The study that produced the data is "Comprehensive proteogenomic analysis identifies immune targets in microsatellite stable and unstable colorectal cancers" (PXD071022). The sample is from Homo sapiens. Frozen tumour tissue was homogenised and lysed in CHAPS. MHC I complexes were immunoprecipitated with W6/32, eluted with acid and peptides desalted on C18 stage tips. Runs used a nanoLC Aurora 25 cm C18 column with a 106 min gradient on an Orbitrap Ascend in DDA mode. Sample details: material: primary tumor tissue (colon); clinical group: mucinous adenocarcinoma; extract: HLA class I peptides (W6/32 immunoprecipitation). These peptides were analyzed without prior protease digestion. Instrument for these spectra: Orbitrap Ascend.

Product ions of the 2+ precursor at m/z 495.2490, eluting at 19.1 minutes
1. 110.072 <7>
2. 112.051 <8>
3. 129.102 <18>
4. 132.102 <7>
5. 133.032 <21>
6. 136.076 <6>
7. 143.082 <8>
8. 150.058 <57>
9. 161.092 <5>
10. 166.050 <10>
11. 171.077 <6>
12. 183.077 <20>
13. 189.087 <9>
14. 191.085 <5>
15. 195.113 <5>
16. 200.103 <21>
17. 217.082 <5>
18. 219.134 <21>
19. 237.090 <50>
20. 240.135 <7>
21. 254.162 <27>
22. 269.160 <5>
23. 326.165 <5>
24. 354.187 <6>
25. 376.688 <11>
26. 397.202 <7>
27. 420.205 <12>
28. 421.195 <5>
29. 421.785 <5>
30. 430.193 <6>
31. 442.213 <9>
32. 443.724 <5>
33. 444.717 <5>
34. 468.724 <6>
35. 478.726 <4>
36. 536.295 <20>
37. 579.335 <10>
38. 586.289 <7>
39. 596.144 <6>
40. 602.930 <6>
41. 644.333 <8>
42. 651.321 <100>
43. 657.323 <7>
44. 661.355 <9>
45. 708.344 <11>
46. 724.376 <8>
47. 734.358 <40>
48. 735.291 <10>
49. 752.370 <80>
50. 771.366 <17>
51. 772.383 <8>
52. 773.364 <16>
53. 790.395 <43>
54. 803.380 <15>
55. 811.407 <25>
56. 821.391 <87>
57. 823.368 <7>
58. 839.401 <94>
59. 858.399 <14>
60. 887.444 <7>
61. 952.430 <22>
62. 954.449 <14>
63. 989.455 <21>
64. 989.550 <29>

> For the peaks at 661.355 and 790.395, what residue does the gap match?
The gap comes to 129.040. The residue that fits is glutamate (E), residue mass 129.043.

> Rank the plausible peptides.
AQEKEANSL (confident, 99%)

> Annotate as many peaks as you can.
mz,ion
132.102,y1
183.077,b2-NH3
200.103,b2
219.134,y2
421.195,b8-NH3(2+)
586.289,b5
644.333,y6-NH3
657.323,b6
661.355,y6
771.366,b7
772.383,y7-H2O
773.364,y7-NH3
790.395,y7
858.399,b8
Probably co-isolated: RPPGQDTSM, charge 2, m/z 494.73; its peaks: y1 150.058, y2 237.090, b2 254.162, b5 536.295, b6 651.321, b7 752.370, b8 839.401